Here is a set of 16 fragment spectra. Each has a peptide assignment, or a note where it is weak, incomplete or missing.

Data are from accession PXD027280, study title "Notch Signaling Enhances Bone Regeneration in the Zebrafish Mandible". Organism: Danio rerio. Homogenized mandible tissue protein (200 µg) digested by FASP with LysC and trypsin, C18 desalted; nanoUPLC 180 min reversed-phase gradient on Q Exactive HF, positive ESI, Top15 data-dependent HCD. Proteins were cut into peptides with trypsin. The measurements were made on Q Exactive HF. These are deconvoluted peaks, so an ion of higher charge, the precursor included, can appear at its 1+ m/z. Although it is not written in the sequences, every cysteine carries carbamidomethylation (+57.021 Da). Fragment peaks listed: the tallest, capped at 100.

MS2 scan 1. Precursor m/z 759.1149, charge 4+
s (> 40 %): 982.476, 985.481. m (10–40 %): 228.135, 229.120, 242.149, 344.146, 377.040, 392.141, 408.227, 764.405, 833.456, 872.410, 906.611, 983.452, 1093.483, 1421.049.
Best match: VGTDQLEELITAFEDYVQSMDVAAFNK
Certainty: low
Alternatives: none close
What each peak is:
int VQ: 228.135
y3: 408.227
y7: 764.405
b8: 872.410
y9: 982.476
b9: 985.481
y10-NH3: 1093.483

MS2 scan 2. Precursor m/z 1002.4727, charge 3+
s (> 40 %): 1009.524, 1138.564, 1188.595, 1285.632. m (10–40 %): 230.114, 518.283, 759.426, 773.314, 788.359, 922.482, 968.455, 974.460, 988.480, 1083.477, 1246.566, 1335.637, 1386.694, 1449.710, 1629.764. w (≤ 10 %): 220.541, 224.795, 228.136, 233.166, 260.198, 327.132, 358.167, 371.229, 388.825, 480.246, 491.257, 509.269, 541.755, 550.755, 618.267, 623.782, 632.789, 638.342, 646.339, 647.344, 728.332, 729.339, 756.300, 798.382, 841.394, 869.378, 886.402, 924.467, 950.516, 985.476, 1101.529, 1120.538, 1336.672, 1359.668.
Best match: QESYQHIVDYIDTQFESYLQEELK
Certainty: very high
Alternatives: none close
Elemental formula: C135H197N31O47; Error: -0.5 ppm; Protein match: Septin (septin10, Q568B3); Location: 112-135
What each peak is:
a2: 230.114
y2: 260.198
b3-H2O: 327.132
y3-H2O: 371.229
y4: 518.283
b9 2+: 550.755
y5: 646.339
b6-NH3: 756.300
y6: 759.426
b13-NH3 2+: 788.359
b7-NH3: 869.378
b7: 886.402
y7: 922.482
b8-NH3: 968.455
b8: 985.476
y8: 1009.524
b9-NH3: 1083.477
y9: 1138.564
y10: 1285.632
y13: 1629.764

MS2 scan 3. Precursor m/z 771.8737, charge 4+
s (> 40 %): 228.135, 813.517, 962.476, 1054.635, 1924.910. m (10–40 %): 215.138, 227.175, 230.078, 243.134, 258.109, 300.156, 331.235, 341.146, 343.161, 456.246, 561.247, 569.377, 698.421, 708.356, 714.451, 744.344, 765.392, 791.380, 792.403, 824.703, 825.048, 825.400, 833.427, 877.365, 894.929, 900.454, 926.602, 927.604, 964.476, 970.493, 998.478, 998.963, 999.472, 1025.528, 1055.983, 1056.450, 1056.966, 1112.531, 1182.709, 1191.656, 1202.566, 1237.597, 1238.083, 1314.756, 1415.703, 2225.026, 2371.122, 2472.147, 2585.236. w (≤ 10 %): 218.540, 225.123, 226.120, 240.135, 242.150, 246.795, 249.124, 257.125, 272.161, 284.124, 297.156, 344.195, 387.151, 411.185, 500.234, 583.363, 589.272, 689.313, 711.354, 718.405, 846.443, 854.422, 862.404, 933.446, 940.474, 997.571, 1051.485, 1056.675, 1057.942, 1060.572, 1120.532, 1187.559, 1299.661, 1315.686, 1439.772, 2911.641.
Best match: AEGEILTFLDAHCECFHGWLEPLLAR
Certainty: very high
Alternatives: none close
Elemental formula: C139H206N36O40S2; Error: +0.8 ppm; Protein match: Polypeptide N-acetylgalactosaminyltransferase 6 isoform X1 (galnt6, A0AC58IJF7); Location: 255-280
What each peak is:
b3: 258.109
int GEI: 300.156
b4: 387.151
b5: 500.234
y5: 569.377
y6: 698.421
y21 3+: 862.404
y8: 997.571
y16 2+: 998.478
y17 2+: 1055.983
y18 2+: 1112.531
y10: 1191.656
y15: 1924.910
y19: 2371.122
y20: 2472.147
y21: 2585.236

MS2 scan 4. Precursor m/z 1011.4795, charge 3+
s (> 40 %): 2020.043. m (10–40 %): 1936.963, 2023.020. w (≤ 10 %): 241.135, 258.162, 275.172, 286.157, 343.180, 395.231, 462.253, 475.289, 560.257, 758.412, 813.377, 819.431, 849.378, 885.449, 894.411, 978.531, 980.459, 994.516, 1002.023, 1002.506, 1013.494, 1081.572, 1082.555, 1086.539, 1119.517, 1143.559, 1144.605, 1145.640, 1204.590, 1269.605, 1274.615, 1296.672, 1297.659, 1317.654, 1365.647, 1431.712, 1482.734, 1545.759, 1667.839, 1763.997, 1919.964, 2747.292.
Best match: WVGFEENFSPATGQWSQSHVSYLTFK
Certainty: high
Alternatives: none close
Elemental formula: C142H194N34O41; Error: +0.9 ppm; Protein match: Anion exchange protein (slc4a1a, Q7ZZJ7); Location: 95-120
What each peak is:
a2: 258.162
b2: 286.157
b3: 343.180
y3: 395.231
y6: 758.412
y9: 1081.572
y11: 1296.672
y24-NH3 2+: 1365.647
y12: 1482.734
y14: 1667.839
y17-NH3: 1919.964
y17: 1936.963
y24: 2747.292

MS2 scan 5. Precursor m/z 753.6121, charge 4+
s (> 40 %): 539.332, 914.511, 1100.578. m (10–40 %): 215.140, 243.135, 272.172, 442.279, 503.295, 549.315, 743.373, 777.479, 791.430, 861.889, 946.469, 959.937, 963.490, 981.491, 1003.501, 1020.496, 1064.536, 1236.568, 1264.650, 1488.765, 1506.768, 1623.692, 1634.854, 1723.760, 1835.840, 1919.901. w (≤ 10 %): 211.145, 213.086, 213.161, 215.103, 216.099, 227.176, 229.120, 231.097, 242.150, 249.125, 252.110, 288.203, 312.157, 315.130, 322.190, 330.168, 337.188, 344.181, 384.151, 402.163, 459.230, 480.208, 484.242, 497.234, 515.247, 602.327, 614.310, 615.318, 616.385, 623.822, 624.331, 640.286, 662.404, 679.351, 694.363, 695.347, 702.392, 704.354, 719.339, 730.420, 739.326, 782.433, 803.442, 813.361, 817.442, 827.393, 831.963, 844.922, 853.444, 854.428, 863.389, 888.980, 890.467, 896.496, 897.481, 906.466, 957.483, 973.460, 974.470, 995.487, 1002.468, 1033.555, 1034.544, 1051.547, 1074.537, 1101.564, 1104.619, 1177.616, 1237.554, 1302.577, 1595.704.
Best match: SGDAAIVEMVPGKPM(ox)CVESFSTYPPLGR
Certainty: moderate
Alternatives: SGDAAIVEM(ox)VPGKPMCVESFSTYPPLGR - very low
Protein match: Elongation factor 1-alpha (eef1a, Q92005); Location: 396-423
What each peak is, taking the likeliest candidate:
b5-H2O: 384.151
b5: 402.163
y4: 442.279
b6-H2O: 497.234
b6: 515.247
y5: 539.332
b7: 614.310
y6: 702.392
y7: 803.442
y8: 890.467
b10: 973.460
b10 isotope: 974.470
Probably mixed in: HNHGFM(ox)WNEHLGFVLTCPSNLGTGLR, 4+, precursor 753.36. Ions: b2 252.110, y2 288.203, y5 503.295, y7 730.420, y9 914.511, y10 1074.537, b13 1623.692, b15 1835.840

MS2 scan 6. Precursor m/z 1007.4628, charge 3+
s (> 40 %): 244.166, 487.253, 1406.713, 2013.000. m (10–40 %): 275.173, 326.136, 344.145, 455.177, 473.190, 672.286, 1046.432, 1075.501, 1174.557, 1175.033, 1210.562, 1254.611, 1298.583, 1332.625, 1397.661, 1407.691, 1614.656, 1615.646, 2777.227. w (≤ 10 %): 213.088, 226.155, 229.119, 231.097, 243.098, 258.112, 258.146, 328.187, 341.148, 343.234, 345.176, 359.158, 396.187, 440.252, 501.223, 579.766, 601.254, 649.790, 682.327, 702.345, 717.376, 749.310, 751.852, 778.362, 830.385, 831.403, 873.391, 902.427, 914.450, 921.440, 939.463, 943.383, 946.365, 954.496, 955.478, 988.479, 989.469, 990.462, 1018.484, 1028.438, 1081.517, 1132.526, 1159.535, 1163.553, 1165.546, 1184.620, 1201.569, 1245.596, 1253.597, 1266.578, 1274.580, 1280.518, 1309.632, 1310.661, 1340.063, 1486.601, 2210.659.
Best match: (ac)-AETEQASGSSHEDDKPPSSVGFNFMVPK
Certainty: high
Alternatives: none close
Elemental formula: C129H194N34O48S; Error: +5.3 ppm; Protein match: Serine/threonine-protein phosphatase 2A activator (ptpa, A2CF49); Location: 2-29
What each peak is:
y2-H2O: 226.155
b2: 243.098
y2: 244.166
b3-H2O: 326.136
int TEQ-H2O: 341.148
y3: 343.234
b3: 344.145
int TEQ: 359.158
b4-H2O: 455.177
b4: 473.190
b5: 601.254
b6: 672.286
y8: 939.463
y22 2+: 1175.033
y23-H2O 2+: 1201.569
y23 2+: 1210.562
y24 2+: 1274.580
y13: 1406.713
b15: 1614.656
b15 isotope: 1615.646
b26: 2777.227

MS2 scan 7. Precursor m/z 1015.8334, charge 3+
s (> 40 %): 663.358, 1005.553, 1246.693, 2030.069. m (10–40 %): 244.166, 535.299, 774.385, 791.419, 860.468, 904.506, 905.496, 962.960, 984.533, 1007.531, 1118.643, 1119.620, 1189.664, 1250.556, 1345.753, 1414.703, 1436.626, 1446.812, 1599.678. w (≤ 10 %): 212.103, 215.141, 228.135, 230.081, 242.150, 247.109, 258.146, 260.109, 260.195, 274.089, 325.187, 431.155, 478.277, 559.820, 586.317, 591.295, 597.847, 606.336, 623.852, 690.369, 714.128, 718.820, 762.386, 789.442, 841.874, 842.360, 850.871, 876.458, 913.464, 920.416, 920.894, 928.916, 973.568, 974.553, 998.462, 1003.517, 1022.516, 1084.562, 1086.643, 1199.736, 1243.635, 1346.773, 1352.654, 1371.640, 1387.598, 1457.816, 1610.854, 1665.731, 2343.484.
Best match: DNNSFTLSHSFWYTVGALTLQGAGPHPK
Certainty: very high
Alternatives: none close
Elemental formula: C139H201N37O41; Error: +0.1 ppm; Protein match: Glutamate receptor (si:ch211-251b21.1, B8JLR6); Location: 179-206
What each peak is:
int TL: 215.141
int VGA: 228.135
b2: 230.081
int LQ: 242.150
y2: 244.166
int TVG: 258.146
b4: 431.155
y4: 478.277
y5: 535.299
y11 2+: 559.820
y6: 606.336
y13 2+: 623.852
y7: 663.358
b12 2+: 718.820
y8-NH3: 774.385
y8: 791.419
b14-H2O 2+: 841.874
b14-NH3 2+: 842.360
b14 2+: 850.871
y9: 904.506
b16-NH3 2+: 920.416
b16 2+: 928.916
y10: 1005.553
y11: 1118.643
y12: 1189.664
y13: 1246.693
b11: 1250.556
y14: 1345.753
b12: 1436.626
y15: 1446.812
b13: 1599.678
y19: 2030.069

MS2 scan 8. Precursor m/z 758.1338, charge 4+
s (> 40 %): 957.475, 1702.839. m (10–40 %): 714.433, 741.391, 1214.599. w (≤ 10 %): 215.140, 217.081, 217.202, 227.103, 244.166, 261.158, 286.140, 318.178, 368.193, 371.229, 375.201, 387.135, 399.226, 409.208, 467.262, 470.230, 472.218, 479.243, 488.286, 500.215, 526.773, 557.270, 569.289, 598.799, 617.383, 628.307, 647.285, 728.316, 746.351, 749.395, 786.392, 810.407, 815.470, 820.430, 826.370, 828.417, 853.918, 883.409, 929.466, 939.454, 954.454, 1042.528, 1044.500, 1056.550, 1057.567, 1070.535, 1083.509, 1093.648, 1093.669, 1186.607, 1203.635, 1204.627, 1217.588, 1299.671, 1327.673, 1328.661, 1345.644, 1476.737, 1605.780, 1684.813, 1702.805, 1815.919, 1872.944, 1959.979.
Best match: GLRDDALSELSGIPECIFVHAGGFIGGNK
Certainty: very high
Alternatives: none close
Elemental formula: C133H209N37O42S; Error: -0.5 ppm; Protein match: Myg1 exonuclease (myg1, A0A140LG01); Location: 334-362
What each peak is:
int SE: 217.081
int PE: 227.103
y2: 261.158
y3: 318.178
int LSGI: 371.229
y4: 375.201
int PEC: 387.135
b9-H2O 2+: 470.230
b9 2+: 479.243
y5: 488.286
int IPEC: 500.215
b10-H2O 2+: 526.773
b5: 557.270
b12-H2O 2+: 598.799
b6: 628.307
int PECIF: 647.285
b7: 741.391
int PECIFV: 746.351
y8: 749.395
b8-H2O: 810.407
y9: 820.430
b8: 828.417
a9: 929.466
b9-H2O: 939.454
b9: 957.475
y11: 1056.550
b10: 1070.535
y12-NH3: 1186.607
y12: 1203.635
b12: 1214.599
y13-NH3: 1299.671
b13: 1327.673
y14: 1476.737
y15: 1605.780
y16-H2O: 1684.813
y16: 1702.839
y17: 1815.919
y18: 1872.944
y19: 1959.979

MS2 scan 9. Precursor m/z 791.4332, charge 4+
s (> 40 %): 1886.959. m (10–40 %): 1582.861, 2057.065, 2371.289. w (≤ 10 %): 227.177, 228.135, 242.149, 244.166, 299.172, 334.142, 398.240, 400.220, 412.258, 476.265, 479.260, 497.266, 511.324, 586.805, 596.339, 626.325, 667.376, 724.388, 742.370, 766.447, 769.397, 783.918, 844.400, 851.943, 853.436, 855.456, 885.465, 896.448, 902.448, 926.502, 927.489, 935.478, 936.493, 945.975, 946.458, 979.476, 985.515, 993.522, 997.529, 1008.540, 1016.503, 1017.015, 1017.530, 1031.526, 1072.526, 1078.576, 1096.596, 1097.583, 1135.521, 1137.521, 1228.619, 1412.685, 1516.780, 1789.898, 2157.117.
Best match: NLALVPVATQVAVPSSVGGMVRPVTGADMGIR
Certainty: high
Alternatives: none close
Elemental formula: C137H236N40O41S2; Error: -0.5 ppm; Protein match: Sdcbp protein (sdcbp2, Q803J6); Location: 74-105
What each peak is:
b2: 228.135
b3: 299.172
int QVAV: 398.240
int VATQ: 400.220
b4: 412.258
y4: 476.265
b5: 511.324
y11 2+: 586.805
int PVATQV: 596.339
y17 2+: 851.943
y9-NH3: 902.448
y19-NH3 2+: 935.478
y20 2+: 993.522
y10: 1016.503
y22 2+: 1078.576
y25 2+: 1228.619
y15: 1516.780
y18: 1789.898
y19: 1886.959
y21: 2057.065

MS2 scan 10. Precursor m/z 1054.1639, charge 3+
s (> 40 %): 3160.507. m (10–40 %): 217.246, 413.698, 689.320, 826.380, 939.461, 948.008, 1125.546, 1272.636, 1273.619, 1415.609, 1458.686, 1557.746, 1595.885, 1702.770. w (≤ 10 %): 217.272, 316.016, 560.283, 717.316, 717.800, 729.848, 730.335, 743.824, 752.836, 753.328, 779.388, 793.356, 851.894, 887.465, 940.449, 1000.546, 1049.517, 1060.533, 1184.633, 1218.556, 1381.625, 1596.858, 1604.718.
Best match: RIVGCVCEEDNTAVVWFWLHEGEAQR
Certainty: high
Alternatives: none close
Elemental formula: C138H206N40O42S2; Error: +1.4 ppm; Protein match: Cytochrome c oxidase subunit 5B, mitochondrial (cox5ba, Q6IQU9); Location: 84-109
What each peak is:
y7 2+: 413.698
y5: 560.283
y6: 689.320
b12 2+: 717.316
y11 2+: 729.848
b13-H2O 2+: 743.824
b13 2+: 752.836
y12 2+: 779.388
b14-H2O 2+: 793.356
y7: 826.380
b15 2+: 851.894
y8: 939.461
y9: 1125.546
y10: 1272.636
b12-H2O: 1415.609
y11: 1458.686
y12: 1557.746
b15: 1702.770

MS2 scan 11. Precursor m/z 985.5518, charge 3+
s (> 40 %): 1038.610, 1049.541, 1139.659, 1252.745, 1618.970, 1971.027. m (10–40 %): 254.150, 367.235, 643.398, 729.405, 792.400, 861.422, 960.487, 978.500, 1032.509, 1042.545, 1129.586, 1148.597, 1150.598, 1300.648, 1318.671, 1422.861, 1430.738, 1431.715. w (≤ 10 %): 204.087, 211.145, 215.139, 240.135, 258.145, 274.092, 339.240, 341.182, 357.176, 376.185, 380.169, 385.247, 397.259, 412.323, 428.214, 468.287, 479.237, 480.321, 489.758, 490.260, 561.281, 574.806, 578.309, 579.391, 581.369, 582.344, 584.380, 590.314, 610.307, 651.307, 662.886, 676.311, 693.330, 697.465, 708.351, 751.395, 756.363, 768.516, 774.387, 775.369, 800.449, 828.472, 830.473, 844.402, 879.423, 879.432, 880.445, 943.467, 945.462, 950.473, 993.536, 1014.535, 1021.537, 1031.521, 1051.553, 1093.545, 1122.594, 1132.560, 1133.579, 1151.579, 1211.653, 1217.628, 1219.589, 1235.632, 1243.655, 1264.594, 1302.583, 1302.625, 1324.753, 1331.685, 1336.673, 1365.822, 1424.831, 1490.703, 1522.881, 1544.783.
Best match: QNHVVDVSVAVSTPVGLITPIVFNAHIK
Certainty: very high
Alternatives: none close
Elemental formula: C135H220N36O38; Error: -1.8 ppm; Protein match: Acetyltransferase component of pyruvate dehydrogenase complex (dlat, Q804C3); Location: 510-537
What each peak is:
int PI: 211.145
int IT: 215.139
int SVA-H2O: 240.135
int PVG: 254.150
int SVA: 258.145
int PVGL: 367.235
b3: 380.169
int GLIT: 385.247
y3: 397.259
y4: 468.287
b4: 479.237
int PVGLI: 480.321
b9 2+: 489.758
b5-NH3: 561.281
b11 2+: 574.806
b5: 578.309
int PVGLIT: 581.369
y5: 582.344
b6-NH3: 676.311
b6: 693.330
y6: 729.405
b7-H2O: 774.387
b7-NH3: 775.369
b7: 792.400
y7: 828.472
b8-H2O: 861.422
b8: 879.432
b9-H2O: 960.487
b9: 978.500
a10: 1021.537
b10-H2O: 1031.521
b10-NH3: 1032.509
y9: 1038.610
b10: 1049.541
y10: 1139.659
b11: 1148.597
b12-H2O: 1217.628
b12: 1235.632
y11: 1252.745
b13-H2O: 1318.671
b13: 1336.673
y12: 1365.822
y13: 1422.861
y15: 1618.970

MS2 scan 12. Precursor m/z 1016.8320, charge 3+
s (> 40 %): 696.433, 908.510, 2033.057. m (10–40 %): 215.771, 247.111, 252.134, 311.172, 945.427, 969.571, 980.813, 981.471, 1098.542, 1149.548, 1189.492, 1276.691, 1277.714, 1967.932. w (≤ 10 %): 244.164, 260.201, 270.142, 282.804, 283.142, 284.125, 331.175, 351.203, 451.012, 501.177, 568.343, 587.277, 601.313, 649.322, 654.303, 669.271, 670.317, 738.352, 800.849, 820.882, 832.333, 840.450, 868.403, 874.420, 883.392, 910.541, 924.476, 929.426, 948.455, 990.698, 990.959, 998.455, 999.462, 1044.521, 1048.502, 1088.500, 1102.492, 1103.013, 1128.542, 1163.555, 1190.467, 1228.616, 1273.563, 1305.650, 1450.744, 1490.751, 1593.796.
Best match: CGPGEPAYIDEPVNVSSPATVPDPPELLK
Certainty: high
Alternatives: none close
Elemental formula: C135H210N32O46S; Error: -1.8 ppm; Protein match: Titin isoform X1 (ttn.1, A0AC58GHJ4); Location: 7841-7869
What each peak is:
y2: 260.201
int PGE: 284.125
int PVN: 311.172
b5: 501.177
int PDPPEL: 649.322
b7: 669.271
y6: 696.433
b8: 832.333
y8: 908.510
b9: 945.427
b11: 1189.492

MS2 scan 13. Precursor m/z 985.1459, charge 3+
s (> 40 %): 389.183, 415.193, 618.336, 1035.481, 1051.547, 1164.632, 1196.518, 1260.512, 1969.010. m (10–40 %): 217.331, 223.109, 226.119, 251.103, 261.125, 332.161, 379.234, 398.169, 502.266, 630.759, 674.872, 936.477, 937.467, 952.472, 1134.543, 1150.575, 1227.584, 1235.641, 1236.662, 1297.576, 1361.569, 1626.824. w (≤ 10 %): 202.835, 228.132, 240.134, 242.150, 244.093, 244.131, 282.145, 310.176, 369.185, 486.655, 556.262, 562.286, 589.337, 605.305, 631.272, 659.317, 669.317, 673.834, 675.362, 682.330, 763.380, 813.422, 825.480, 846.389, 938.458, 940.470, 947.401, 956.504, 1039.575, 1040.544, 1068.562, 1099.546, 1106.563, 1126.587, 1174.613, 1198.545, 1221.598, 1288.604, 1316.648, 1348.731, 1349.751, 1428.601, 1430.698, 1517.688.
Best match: ALSSHLEDVVLALLMTPSEYDAFEM(ox)R
Certainty: high
Alternatives: none close
Elemental formula: C130H205N31O43S2; Error: -3.1 ppm; Protein match: Annexin (anxa1b, Q804H1); Location: 95-120
What each peak is:
y5-CH4SO: 605.305
b12 2+: 618.336
y10 2+: 630.759
b13 2+: 674.872
y7: 947.401
b9: 952.472
b10: 1051.547
y19-H2O 2+: 1099.546
b11: 1164.632
y10-CH4SO: 1196.518
b12: 1235.641
y10: 1260.512
y11-CH4SO: 1297.576
b24 2+: 1316.648
b13: 1348.731
y11: 1361.569
y12-CH4SO: 1428.601

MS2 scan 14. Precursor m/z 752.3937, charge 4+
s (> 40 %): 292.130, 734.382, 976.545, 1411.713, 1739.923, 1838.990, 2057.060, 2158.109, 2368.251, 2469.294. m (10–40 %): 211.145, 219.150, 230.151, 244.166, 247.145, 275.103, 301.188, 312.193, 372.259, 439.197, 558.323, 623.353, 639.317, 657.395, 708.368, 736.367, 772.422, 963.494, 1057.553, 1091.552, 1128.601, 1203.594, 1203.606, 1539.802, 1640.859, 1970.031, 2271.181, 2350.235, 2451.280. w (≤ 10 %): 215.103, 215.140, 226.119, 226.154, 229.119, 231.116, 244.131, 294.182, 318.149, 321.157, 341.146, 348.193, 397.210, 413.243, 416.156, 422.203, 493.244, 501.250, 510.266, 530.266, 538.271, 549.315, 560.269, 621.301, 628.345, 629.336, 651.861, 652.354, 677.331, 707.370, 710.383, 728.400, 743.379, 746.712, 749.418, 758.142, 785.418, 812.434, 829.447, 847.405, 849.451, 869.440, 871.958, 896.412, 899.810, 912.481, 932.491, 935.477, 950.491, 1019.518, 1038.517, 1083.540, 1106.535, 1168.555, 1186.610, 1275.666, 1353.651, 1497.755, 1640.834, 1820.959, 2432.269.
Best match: YQFVTPLTSMVVTKPQEGEVDVADKPK
Certainty: very high
Alternatives: none close
Elemental formula: C135H216N32O43S; Error: +1.2 ppm; Protein match: Uncharacterized protein isoform X1 (itih3b.2, A0A8M6Z906); Location: 570-596
What each peak is:
int PL: 211.145
int VD: 215.103
int LT: 215.140
int FV-CO: 219.150
int PQ: 226.119
y2-H2O: 226.154
int EV: 229.119
int TK: 230.151
int MV: 231.116
int DK: 244.131
y2: 244.166
int FV: 247.145
b2-NH3: 275.103
b2: 292.130
int TPL-H2O: 294.182
int TPL: 312.193
int SMV: 318.149
int FVT: 348.193
y3: 372.259
int TPLT: 413.243
b3: 439.197
int PLTSM: 530.266
b4: 538.271
y5: 558.323
b5-H2O: 621.301
int PLTSMV: 629.336
b5: 639.317
y6: 657.395
a6: 708.368
b6: 736.367
y7: 772.422
b7: 849.451
b8-H2O: 932.491
b8: 950.491
b9-H2O: 1019.518
y10: 1057.553
y11: 1186.610
y24-H2O 2+: 1275.666
y13: 1411.713
y14: 1539.802
y15: 1640.859
y16: 1739.923
b16: 1820.959
y17: 1838.990
y18: 1970.031
y19: 2057.060
y20: 2158.109
y21: 2271.181
y22-H2O: 2350.235
y22: 2368.251
y23-H2O: 2451.280
y23: 2469.294

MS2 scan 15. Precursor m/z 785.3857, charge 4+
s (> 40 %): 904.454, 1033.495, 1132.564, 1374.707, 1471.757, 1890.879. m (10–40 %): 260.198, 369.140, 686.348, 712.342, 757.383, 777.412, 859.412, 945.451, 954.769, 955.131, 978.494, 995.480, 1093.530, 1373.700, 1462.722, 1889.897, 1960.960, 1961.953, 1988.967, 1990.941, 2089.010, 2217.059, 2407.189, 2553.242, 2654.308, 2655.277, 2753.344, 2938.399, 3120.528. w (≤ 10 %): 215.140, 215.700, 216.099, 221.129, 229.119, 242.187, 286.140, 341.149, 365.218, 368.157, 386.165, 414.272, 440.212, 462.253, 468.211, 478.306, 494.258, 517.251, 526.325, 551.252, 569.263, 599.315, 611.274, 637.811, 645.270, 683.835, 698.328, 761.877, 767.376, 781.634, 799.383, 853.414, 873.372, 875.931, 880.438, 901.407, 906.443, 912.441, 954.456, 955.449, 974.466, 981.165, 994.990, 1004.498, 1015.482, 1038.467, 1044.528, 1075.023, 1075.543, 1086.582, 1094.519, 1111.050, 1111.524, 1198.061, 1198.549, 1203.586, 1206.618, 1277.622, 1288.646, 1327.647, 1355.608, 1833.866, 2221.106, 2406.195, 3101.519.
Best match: QAGEVTFADAHRPNLNEGVVEFASHSDLK
Certainty: very high
Alternatives: none close
Elemental formula: C136H208N40O46; Error: -0.9 ppm; Protein match: Serine/arginine-rich splicing factor 5 (srsf5b, Q6DHJ0); Location: 132-160
What each peak is:
int EV: 229.119
y2-H2O: 242.187
y2: 260.198
int GEV: 286.140
b4-H2O: 368.157
b4-NH3: 369.140
b4: 386.165
y4: 462.253
b5-NH3: 468.211
y9 2+: 517.251
b6-NH3: 569.263
y5: 599.315
y6: 686.348
y7: 757.383
b9-H2O: 901.407
y8: 904.454
b18-H2O 2+: 945.451
b18 2+: 954.456
b19-H2O 2+: 994.990
b19-NH3 2+: 995.480
y9-H2O: 1015.482
y9: 1033.495
b20-H2O 2+: 1044.528
y19 2+: 1075.023
y10: 1132.564
y22 2+: 1203.586
y12: 1288.646
y24 2+: 1327.647
b17-NH3: 1833.866
b18-H2O: 1889.897
b18-NH3: 1890.879
b19-H2O: 1988.967
b20-NH3: 2089.010
b21-H2O: 2217.059
y22: 2406.195
y23: 2553.242
y24: 2654.308
y25: 2753.344

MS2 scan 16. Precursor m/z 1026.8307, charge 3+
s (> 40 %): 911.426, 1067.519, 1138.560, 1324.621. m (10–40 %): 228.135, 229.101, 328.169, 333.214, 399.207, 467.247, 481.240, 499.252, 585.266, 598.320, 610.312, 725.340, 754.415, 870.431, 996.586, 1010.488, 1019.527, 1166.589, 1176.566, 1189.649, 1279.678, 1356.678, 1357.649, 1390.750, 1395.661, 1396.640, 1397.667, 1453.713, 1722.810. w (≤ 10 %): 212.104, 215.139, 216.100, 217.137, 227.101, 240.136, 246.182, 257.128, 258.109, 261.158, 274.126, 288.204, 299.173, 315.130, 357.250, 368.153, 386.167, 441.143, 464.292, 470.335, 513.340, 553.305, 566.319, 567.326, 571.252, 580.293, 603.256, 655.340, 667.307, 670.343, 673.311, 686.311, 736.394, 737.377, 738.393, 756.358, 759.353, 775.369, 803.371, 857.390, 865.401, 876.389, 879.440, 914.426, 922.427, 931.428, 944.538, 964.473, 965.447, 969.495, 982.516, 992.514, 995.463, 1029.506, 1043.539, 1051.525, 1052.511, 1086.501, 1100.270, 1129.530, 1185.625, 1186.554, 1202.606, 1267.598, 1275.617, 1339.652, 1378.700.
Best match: EAGQLVGVDLSTGEPMVAGEAGVWDNYSVK
Certainty: very high
Alternatives: none close
Elemental formula: C134H208N34O47S; Error: +1.7 ppm; Protein match: Chaperonin-containing TCP1, subunit 6A (zeta 1) (cct6a, Q7ZYX4); Location: 472-501
What each peak is:
int EP: 227.101
int VAG: 228.135
int PM: 229.101
y2: 246.182
b3: 258.109
int GQL: 299.173
int GEAG: 315.130
int PMV: 328.169
y3: 333.214
b4-H2O: 368.153
b4: 386.167
int PMVA: 399.207
b5-H2O: 481.240
b5: 499.252
int PMVAGE: 585.266
b6: 598.320
y5: 610.312
b7: 655.340
y6: 725.340
b8-H2O: 736.394
b8-NH3: 737.377
b8: 754.415
y7: 911.426
b10: 982.516
y8: 1010.488
y9: 1067.519
y10: 1138.560
y11: 1267.598
y12: 1324.621
b14-NH3: 1339.652
b14: 1356.678
y13: 1395.661
b15: 1453.713
y16: 1722.810